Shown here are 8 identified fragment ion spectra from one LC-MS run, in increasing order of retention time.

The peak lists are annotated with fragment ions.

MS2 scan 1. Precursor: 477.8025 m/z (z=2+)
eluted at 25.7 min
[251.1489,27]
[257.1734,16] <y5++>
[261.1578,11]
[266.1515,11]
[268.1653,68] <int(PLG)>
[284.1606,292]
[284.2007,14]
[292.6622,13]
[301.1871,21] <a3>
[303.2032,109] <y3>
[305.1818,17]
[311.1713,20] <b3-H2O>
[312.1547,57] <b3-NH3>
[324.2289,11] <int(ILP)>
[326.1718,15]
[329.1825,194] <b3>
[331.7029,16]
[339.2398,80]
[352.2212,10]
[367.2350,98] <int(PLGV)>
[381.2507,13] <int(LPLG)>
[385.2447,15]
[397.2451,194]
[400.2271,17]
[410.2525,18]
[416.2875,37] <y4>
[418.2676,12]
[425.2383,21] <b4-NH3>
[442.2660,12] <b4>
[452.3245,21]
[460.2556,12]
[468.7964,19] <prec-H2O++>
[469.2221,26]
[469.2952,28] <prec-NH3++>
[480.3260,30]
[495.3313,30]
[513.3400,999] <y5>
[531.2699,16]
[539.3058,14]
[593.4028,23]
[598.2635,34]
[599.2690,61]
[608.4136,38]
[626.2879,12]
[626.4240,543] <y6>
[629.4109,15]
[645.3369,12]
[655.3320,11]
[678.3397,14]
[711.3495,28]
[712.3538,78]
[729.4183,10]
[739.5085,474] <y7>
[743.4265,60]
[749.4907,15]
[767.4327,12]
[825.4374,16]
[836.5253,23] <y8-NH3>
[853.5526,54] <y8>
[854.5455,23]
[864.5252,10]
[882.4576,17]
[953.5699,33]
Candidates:
1. TNILPLGVK (99%)
Cleavages seen: 6 of 8

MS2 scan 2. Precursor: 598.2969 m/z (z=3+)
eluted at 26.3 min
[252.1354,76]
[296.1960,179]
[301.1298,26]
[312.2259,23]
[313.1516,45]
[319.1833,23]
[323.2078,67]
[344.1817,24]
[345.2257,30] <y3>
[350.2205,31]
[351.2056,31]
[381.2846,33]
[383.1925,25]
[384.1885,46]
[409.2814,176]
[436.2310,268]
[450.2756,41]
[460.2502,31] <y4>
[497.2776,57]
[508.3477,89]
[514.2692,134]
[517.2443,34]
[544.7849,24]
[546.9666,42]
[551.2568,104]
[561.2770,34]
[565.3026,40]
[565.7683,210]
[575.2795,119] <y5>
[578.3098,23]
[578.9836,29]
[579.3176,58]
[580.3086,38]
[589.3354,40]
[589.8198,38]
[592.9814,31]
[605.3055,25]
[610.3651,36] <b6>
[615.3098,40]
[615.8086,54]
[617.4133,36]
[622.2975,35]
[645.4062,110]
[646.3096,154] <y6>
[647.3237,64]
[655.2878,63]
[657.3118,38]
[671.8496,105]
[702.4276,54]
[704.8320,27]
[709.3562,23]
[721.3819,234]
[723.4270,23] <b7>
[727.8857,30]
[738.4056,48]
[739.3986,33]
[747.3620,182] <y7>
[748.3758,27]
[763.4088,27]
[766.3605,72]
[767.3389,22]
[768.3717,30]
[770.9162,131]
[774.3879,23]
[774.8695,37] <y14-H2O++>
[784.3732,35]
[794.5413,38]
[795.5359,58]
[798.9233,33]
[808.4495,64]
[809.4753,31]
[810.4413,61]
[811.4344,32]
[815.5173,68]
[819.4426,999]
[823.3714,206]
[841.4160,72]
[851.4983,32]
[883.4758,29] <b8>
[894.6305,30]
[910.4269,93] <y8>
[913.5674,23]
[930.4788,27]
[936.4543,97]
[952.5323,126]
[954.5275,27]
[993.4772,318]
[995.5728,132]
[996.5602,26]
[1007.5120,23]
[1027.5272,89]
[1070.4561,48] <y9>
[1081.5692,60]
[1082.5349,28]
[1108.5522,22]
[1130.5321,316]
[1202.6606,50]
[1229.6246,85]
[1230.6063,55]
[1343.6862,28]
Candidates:
1. LLPNTALC[Carbamidomethyl]YTADDAVR (90%)
Cleavages seen: 8 of 15

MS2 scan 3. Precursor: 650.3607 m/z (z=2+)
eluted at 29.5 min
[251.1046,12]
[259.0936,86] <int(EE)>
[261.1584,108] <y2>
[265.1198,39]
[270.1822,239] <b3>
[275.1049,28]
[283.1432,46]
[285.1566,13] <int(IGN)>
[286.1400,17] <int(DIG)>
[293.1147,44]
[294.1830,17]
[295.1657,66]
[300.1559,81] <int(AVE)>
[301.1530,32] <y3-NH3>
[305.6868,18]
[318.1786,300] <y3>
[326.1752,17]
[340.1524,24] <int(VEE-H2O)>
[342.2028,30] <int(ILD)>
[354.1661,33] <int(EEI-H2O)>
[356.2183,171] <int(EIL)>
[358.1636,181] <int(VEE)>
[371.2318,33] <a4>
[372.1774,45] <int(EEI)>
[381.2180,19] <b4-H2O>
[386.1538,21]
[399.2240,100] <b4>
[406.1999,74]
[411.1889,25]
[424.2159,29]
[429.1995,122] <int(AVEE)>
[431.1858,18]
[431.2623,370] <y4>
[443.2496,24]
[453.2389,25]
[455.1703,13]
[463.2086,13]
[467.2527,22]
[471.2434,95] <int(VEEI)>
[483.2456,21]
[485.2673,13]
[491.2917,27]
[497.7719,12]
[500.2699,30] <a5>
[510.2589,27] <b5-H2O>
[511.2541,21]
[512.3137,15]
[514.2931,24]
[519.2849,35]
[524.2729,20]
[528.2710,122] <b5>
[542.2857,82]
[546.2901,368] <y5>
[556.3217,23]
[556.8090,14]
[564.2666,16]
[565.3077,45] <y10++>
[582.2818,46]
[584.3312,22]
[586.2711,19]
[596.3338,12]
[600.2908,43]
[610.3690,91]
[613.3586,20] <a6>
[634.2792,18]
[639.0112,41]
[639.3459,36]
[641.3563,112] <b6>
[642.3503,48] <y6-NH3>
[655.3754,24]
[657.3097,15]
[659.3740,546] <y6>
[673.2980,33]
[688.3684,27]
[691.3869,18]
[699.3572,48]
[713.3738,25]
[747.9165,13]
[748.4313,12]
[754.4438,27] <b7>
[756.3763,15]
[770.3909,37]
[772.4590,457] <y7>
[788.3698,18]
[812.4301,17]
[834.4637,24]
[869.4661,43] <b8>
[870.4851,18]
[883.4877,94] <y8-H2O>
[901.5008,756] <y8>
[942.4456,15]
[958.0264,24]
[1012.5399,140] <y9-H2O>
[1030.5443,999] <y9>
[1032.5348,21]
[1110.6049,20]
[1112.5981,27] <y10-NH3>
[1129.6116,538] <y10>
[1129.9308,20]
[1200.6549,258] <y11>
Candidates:
1. VAVEEILDIGNK (99%)
Cleavages seen: 10 of 11

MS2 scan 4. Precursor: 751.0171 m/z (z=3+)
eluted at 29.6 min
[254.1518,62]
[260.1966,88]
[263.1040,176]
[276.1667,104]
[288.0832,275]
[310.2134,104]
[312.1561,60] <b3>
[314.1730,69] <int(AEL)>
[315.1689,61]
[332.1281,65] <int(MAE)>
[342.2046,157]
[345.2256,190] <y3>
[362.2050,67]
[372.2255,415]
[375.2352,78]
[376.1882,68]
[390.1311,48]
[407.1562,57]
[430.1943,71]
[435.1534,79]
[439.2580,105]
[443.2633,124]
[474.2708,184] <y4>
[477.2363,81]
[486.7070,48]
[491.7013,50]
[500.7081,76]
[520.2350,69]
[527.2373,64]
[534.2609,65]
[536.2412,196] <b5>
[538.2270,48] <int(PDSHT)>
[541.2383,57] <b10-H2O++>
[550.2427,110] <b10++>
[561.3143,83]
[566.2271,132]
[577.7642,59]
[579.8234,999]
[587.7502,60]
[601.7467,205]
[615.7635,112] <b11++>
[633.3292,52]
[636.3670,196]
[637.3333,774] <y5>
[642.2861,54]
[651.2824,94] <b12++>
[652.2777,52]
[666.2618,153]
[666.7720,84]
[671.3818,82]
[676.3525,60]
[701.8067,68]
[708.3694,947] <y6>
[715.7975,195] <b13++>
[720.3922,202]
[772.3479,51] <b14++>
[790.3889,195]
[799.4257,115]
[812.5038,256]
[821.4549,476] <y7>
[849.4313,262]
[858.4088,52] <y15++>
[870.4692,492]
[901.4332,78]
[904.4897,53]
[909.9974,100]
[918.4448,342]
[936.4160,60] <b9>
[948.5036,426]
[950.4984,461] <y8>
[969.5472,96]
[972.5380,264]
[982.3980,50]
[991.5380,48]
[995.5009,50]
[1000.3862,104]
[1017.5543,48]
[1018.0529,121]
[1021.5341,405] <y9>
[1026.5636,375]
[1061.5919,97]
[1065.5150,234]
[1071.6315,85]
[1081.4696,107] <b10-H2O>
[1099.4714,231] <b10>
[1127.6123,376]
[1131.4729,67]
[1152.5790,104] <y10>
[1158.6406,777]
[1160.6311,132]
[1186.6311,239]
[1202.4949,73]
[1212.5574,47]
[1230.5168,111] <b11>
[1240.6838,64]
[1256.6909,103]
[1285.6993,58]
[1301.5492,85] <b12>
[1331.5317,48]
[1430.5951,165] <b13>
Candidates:
1. VPDSHTPDSYMAELAYEGLR (99%)
Cleavages seen: 11 of 19
Likely co-fragmented peptide: FDITGVAQDLAPQK, 2+, precursor 751.90. Ions: 263.1040: b2, 372.2255: y3, 376.1882: b3, 443.2633: y4, 477.2363: b4, 534.2609: b5, 633.3292: b6, 870.4692: y8, 969.5472: y9, 1026.5636: y10, 1127.6123: y11

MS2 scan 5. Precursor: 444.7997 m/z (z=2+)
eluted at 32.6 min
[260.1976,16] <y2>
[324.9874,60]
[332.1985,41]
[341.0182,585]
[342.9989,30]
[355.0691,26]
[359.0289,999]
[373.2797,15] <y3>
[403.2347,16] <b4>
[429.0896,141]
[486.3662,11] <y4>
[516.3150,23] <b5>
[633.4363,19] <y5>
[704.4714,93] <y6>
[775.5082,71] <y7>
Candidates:
1. LAAFLLIK (90%)
Cleavages seen: 6 of 7

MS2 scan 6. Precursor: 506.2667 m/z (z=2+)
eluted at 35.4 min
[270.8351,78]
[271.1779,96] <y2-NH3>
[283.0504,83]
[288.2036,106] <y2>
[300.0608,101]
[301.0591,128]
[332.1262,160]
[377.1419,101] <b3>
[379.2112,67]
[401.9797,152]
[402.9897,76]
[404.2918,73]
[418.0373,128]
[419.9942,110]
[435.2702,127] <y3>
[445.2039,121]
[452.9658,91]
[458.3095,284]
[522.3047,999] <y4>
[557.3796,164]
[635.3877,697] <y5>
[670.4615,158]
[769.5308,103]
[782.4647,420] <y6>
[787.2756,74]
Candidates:
1. DNFLSFLR (99%)
Cleavages seen: 5 of 7

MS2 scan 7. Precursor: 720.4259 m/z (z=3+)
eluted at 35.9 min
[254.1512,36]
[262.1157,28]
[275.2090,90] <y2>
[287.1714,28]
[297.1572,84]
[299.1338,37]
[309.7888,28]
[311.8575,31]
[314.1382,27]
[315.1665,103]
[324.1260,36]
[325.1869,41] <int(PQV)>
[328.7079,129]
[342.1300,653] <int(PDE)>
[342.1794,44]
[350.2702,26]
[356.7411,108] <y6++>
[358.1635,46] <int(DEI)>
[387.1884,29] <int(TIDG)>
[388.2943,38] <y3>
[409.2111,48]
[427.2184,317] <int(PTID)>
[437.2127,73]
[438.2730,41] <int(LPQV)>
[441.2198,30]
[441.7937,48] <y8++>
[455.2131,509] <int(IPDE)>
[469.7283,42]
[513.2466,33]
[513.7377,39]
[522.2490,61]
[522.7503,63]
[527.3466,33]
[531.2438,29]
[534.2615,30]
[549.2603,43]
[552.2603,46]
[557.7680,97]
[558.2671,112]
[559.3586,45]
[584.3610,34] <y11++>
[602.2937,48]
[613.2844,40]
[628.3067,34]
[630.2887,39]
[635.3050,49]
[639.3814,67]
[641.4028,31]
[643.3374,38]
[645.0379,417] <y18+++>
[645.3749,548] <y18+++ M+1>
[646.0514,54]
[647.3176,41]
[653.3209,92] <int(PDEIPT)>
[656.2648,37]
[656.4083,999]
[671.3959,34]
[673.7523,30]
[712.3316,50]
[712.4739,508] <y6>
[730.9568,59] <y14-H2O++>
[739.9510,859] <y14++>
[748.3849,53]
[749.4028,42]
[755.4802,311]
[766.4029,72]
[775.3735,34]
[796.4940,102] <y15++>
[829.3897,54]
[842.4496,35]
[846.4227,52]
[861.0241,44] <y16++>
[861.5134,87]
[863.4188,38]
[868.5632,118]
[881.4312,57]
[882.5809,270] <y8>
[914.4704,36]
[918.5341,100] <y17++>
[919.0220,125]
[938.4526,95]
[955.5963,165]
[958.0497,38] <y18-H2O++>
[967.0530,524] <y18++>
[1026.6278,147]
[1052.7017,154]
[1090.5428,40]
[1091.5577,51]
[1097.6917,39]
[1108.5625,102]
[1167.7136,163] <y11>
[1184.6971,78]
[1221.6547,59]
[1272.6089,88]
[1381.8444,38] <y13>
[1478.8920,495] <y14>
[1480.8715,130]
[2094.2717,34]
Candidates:
1. IIPDEIPTIDGLGLPQVLKK (99%)
Cleavages seen: 11 of 19
Likely co-fragmented peptide: NTVFNAQAQSAASLVPSLLAR, 3+, precursor 720.06. Ions: 315.1665: b3, 559.3586: y5, 647.3176: b6, 656.4083: y6, 755.4802: y7, 775.3735: b7, 868.5632: y8, 955.5963: y9, 1026.6278: y10, 1184.6971: y12

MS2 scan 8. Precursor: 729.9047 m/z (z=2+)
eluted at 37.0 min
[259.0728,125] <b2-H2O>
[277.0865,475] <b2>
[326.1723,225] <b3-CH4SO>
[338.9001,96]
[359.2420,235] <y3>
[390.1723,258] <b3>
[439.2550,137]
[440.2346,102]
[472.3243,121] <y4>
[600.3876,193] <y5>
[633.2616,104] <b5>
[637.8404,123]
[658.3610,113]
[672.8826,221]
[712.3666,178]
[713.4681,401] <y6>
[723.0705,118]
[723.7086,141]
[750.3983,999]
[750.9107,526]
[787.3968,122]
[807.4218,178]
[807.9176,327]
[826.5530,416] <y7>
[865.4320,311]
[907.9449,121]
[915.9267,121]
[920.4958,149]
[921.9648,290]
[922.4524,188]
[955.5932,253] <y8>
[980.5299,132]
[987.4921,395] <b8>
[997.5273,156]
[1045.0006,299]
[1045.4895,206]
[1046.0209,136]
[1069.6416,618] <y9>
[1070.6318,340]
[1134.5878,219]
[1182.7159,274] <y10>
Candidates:
1. M[Oxidation]ELNEILQIALR (99%)
Cleavages seen: 8 of 11

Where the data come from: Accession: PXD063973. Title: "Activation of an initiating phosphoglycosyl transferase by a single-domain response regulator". Source species: Myxococcus xanthus DK 1622. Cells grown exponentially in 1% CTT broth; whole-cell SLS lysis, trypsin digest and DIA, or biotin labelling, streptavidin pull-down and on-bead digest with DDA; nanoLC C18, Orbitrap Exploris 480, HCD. Proteins were digested with trypsin. Measured on Orbitrap Exploris 480 (HCD).